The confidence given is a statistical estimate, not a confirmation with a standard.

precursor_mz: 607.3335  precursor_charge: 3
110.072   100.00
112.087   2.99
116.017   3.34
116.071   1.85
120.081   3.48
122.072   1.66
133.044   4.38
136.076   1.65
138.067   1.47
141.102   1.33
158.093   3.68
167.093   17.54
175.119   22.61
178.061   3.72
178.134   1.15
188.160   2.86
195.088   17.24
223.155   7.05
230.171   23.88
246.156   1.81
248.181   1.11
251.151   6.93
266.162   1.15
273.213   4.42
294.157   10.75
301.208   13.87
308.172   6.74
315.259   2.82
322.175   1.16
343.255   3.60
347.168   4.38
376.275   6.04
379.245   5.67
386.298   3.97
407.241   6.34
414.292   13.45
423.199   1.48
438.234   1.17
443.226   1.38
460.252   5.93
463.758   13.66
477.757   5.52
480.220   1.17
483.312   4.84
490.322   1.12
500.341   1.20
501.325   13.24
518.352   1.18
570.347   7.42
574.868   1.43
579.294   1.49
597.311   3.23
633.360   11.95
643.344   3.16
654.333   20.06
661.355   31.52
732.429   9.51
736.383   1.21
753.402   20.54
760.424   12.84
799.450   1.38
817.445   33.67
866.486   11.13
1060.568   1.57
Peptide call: [+229.1629]-AISC[+57.0215]VGHLVGHLGDR, secure, 99%
Mods: a TMT 6/10/11-plex tag on the N-terminus and carbamidomethylation on C4; Precursor mass error: +3.3 ppm; Explained intensity: 86%; Bond coverage: 13 of 14; Source protein: Cullin-associated NEDD8-dissociated protein 2 (Cand2, Q6ZQ73); Organism: Mus musculus; Residues the ladder does not order: G13-D14
Annotation:
mz,ion
110.072,immonium H
817.445,b6
661.355,b4
230.171,whole tag
175.119,y1
753.402,y7
654.333,y6
167.093,int GH-28
195.088,int GH
301.208,b1
414.292,b2
501.325,b3
760.424,b5
633.360,a4
866.486,y8
294.157,int VGH
732.429,a5
223.155,int HL-28
251.151,int HL
308.172,int GHL
407.241,int VGHL
460.252,y4
477.757,b7^2+
483.312,b3-18
273.213,a1
133.044,immonium C(cam)
347.168,y3
386.298,a2
158.093,y1-17
597.311,y5
643.344,b4-18
112.087,immonium R-17
1060.568,y10
423.199,int HLGD
443.226,y4-17

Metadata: Taxon: Mus musculus. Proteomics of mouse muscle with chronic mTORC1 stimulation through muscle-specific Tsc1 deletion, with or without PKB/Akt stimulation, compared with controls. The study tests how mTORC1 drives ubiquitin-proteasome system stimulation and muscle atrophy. Sample details: material: skeletal muscle. Proteins were digested with trypsin. These spectra were measured on Q Exactive HF.